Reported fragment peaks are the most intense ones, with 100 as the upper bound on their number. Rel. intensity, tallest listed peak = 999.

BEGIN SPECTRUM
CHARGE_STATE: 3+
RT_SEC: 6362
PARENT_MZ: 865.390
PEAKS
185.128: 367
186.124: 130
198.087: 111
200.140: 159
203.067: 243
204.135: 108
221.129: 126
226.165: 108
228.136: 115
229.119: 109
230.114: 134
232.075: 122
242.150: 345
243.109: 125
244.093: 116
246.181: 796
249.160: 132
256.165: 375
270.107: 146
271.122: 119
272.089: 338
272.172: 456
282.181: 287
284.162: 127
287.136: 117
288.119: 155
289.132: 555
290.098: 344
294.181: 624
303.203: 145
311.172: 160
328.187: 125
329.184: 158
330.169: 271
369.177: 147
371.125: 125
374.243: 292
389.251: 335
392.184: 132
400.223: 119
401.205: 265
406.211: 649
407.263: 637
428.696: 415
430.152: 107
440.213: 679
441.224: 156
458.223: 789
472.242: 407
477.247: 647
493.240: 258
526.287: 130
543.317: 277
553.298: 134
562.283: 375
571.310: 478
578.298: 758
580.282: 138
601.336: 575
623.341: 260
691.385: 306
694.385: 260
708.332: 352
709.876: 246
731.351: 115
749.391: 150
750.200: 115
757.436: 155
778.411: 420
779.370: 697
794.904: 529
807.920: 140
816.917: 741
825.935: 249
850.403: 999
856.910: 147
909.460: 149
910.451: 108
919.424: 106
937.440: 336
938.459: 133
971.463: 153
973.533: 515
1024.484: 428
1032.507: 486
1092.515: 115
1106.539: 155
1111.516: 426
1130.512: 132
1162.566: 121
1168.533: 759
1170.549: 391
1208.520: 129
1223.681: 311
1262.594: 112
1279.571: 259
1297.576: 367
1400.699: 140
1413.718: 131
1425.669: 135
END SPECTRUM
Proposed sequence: KGGSYSQAASSDSAQGSDMSLTAC(+57.02)KV picked at isotope +1 (90%)
Calculated mass: 2592.1432 Da | Bonds covered: 18 of 25 | Neutral mass: 2593.148 Da (M+1 peak)
Peaks accounted for: 186.12 [b2], 230.11 [int AAS], 246.18 [y2], 272.09 [int SSD-H2O], 287.14 [int SQA], 290.10 [int SSD], 406.21 [y3], 477.25 [y4], 493.24 [b5], 578.30 [y5], 580.28 [b6], 691.39 [y6], 708.33 [b7], 778.41 [y7], 779.37 [b8], 850.40 [b9], 909.46 [y8], 919.42 [b10-H2O], 937.44 [b10], 1024.48 [b11], 1111.52 [y10], 1168.53 [y11], 1208.52 [b13-H2O], 1279.57 [b14-H2O], 1297.58 [b14]

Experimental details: Species: Homo sapiens. Fragmentation method: HCD.